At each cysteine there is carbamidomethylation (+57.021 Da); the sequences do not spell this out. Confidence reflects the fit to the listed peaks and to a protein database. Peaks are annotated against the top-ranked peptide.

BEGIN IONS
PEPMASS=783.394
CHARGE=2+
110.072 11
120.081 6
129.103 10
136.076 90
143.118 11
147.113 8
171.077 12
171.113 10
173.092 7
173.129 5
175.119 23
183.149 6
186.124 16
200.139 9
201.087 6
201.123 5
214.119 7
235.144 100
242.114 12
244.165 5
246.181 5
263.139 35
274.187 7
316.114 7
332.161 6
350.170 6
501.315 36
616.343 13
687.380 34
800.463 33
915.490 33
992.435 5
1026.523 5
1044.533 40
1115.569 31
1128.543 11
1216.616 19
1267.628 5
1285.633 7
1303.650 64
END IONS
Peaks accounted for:
imm Y: 136.076
TA internal: 173.092
y1: 175.119
AE internal: 201.087
a2: 235.144
b2: 263.139
y2: 274.187
AED internal: 316.114
b3-H2O: 332.161
b3: 350.170
y4: 501.315
y5: 616.343
y6: 687.380
y7: 800.463
y8: 915.490
y9-H2O: 1026.523
y9: 1044.533
y10: 1115.569
y11: 1216.616
y12-H2O: 1285.633
y12: 1303.650
Assignment: YVSTAEDIADQVVR
Match confidence: very high, 99%
Theoretical neutral mass: 1564.7733 Da
Explained intensity: 79%
Source protein: SFRICE_000284 (LOC118262441, A0A2H1VA88)
Position in protein: 7-20
Protein's organism: Spodoptera frugiperda
Termini: one end was not made by the enzyme
Order not fixed by the main ion series: Y1-V2, Q11-V12

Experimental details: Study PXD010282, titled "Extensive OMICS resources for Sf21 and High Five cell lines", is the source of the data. The study's record names Spodoptera frugiperda and Trichoplusia ni. Conditions of this sample: strain: Sf21; material: cells; extract: tryptic peptides, high pH reversed-phase prefractionated; method: MaxQuant Andromeda peak list, HCD FTMS. The peptides result from digestion with trypsin. Fragment m/z values are singly charged equivalents where a charge could be assigned, and as recorded otherwise.